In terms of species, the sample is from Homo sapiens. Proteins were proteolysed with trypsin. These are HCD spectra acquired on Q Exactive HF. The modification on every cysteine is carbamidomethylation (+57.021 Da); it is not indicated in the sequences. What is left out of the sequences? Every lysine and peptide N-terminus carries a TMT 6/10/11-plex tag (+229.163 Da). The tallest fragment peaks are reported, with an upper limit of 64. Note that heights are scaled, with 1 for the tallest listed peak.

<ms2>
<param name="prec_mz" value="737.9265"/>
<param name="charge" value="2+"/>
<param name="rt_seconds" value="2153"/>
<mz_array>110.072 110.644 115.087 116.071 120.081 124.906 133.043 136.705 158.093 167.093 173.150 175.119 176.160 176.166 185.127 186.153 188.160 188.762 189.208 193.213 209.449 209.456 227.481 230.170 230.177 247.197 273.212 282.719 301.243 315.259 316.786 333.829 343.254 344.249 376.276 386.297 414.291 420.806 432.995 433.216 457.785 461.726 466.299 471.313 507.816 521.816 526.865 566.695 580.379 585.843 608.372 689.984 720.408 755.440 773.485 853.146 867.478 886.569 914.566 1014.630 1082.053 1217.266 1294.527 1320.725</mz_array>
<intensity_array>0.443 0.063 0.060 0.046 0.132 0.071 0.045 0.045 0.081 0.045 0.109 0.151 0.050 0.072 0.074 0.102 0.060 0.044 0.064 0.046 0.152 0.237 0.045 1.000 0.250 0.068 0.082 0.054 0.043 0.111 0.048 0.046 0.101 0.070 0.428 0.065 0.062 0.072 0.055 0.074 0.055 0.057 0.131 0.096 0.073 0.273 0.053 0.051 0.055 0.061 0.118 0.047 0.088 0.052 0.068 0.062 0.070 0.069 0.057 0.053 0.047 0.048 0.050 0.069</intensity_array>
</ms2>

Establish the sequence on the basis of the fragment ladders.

The precursor ion at m/z 737.9265 carries charge 2+, so its neutral mass is 1473.838 Da.

Start at 19.018 (water plus a proton) and follow the y series from the C-terminus:
y1 376.276: +357.258 = K(+229.16)
y? 720.408: +344.132 = a gap of unknown composition
y? 867.478: +147.070 = F
Last y -> MH+ (whole peptide): 607.37 = a gap of unknown composition

b ladder as read from the N-terminus, with a proton (1.007) as the base:
b1 343.254: +342.247 = L/I with the terminal +229.16
b2 414.291: +71.037 = A
b3 471.313: +57.022 = G
b4 608.372: +137.059 = H
b5 755.440: +147.068 = F

Together the steps give LAGHF{344.132}K, with each open stretch written as its mass. L stands for leucine or isoleucine, which have the same mass.

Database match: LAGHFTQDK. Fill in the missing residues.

The gap of 344.132 is TQD, calculated 344.133.
Calculated mass 1473.835 Da; observed 1473.838 Da.

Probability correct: 0.98
Matched peaks: 376.28 -> y1 +K | 720.41 -> y4 +TQD | 867.48 -> y5 +F | 343.25 -> b1 +L | 414.29 -> b2 +A | 471.31 -> b3 +G | 608.37 -> b4 +H | 755.44 -> b5 +F | 315.26 -> a1 | 386.30 -> a2 | 580.38 -> a4 | 110.07 -> imm(H) | 120.08 -> imm(F) | 230.17 -> intact tag